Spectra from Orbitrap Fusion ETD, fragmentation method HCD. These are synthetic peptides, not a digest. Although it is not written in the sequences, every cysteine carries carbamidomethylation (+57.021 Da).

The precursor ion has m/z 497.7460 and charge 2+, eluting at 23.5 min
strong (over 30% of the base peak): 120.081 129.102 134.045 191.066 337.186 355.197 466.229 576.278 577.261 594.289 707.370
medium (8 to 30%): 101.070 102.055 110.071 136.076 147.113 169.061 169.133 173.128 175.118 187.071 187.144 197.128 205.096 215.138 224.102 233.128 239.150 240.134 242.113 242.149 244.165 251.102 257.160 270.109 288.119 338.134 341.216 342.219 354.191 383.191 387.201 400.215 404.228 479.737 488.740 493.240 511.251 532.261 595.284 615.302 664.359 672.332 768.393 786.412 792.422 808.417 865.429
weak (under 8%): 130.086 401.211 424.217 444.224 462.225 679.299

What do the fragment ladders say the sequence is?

The precursor sits at m/z 497.7460 with charge 2+, so the neutral mass is 993.477 Da.

Starting from water plus a proton (19.018), the y series reads from the C-terminus:
y1 134.045: +115.027 = D
y2 191.066: +57.021 = G
y3 338.134: +147.068 = F
y4 466.229: +128.095 = K
y5 594.289: +128.060 = Q
y6 707.370: +113.081 = L/I
y7 808.417: +101.047 = T
Going from the last y ion to the whole peptide (MH+): 186.07 = perhaps W, or A + D, or E + G (order unknown)

b ladder (N-terminus first), start = proton (1.007):
b ion 187.071: +186.064 = perhaps W, or A + D, or E + G (order unknown)
b ion 288.119: +101.048 = T

These steps get as far as (186.064 Da)TLQKFGD, leaving the gaps open. I and L are not distinguished.

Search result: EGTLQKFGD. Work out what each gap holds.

The gap of 186.064 is EG, calculated 186.064.
Whole peptide: calculated 993.477 Da, measured 993.477.

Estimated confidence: very high
Matched peaks: immonium Q (101.070), a1 (102.055), immonium F (120.081), y1 (134.045), b2-H2O (169.061), b2 (187.071), internal-TL-CO (187.144), y2 (191.066), internal-TL-H2O (197.128), internal-FG (205.096), internal-TL (215.138), internal-LQ (242.149), internal-QK (257.160), b3-H2O (270.109), b3 (288.119), y3 (338.134), y6 2+ (354.191), b4-H2O (383.191), internal-GTLQ (400.215), internal-QKF (404.228), y8-H2O 2+ (424.217), y4 (466.229), precursor-H2O 2+ (488.740), b5-H2O (511.251), y5-H2O (576.278), y5-NH3 (577.261), y5 (594.289), y5 iso1 (595.284), y6 (707.370), b7-H2O (786.412), y7 (808.417)